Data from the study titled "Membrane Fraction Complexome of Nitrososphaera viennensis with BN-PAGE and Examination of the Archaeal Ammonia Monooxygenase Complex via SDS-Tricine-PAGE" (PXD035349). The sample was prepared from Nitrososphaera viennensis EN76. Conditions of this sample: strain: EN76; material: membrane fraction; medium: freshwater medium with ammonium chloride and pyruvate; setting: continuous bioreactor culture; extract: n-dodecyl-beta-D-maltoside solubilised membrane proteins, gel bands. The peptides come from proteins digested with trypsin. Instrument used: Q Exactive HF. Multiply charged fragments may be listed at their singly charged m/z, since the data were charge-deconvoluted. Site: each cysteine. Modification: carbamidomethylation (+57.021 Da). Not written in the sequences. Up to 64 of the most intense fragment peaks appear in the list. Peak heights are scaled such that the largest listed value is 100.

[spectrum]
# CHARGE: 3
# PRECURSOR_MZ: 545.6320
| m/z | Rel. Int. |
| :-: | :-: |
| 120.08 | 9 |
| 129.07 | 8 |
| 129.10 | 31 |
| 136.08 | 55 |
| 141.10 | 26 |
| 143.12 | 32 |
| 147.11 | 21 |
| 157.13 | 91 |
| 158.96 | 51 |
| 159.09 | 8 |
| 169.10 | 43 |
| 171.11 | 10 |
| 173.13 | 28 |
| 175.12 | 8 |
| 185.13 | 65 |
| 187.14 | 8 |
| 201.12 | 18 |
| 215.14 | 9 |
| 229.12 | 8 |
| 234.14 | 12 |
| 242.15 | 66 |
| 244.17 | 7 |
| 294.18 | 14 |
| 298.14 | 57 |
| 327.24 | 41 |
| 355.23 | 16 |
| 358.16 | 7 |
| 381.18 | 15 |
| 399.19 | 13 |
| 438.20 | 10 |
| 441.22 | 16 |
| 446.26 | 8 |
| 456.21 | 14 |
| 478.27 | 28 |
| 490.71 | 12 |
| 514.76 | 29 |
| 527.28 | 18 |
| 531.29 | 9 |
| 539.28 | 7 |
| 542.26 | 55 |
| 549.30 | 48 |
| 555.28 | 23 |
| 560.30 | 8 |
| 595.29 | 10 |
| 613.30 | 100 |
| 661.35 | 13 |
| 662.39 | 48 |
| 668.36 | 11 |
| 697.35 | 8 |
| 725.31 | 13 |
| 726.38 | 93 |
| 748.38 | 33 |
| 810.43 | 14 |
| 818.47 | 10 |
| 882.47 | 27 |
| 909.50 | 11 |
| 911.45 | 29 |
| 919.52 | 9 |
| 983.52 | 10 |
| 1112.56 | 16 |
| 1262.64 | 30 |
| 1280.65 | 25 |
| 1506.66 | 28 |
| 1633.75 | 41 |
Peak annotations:
147.11	y1 +K
294.18	y2 +F
441.22	y3 +M[+15.9949]
542.26	y4 +T
613.30	y5 +A
726.38	y6 +L
882.47	y8 +GV
983.52	y9 +T
1112.56	y10 +E
1280.65	y12 +PA
185.13	b2 +AL
242.15	b3 +G
355.23	b4 +I
810.43	b9
909.50	b10 +V
129.10	y1-H2O
478.27	y4-CH4SO
549.30	y5-CH4SO
595.29	y5-H2O
662.39	y6-CH4SO
818.47	y8-CH4SO
919.52	y9-CH4SO
1262.64	y12-H2O
157.13	a2
327.24	a4
141.10	int. PA-CO
143.12	int. LG-CO
169.10	int. PA
171.11	int. LG
298.14	int. PAE
399.19	int. PAET
456.21	int. PAETG
555.28	int. PAETGV
120.08	Imm-F
Rank 1: ALGIPAETGVLATM[+15.9949]FK - very strong, 99%
Modifications: oxidation on M14
Monoisotopic mass: 1633.8749 Da
Error: -0.5 ppm
Intensity explained: 68%
Bonds covered: 13 of 15
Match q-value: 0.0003
Protein match: A-type ATP synthase subunit I (atpI, A0A060HN12)
Protein's organism: Nitrososphaera viennensis
Observed mass: 1633.874 Da
Order not shown by the fragments: A1-L2, P5-A6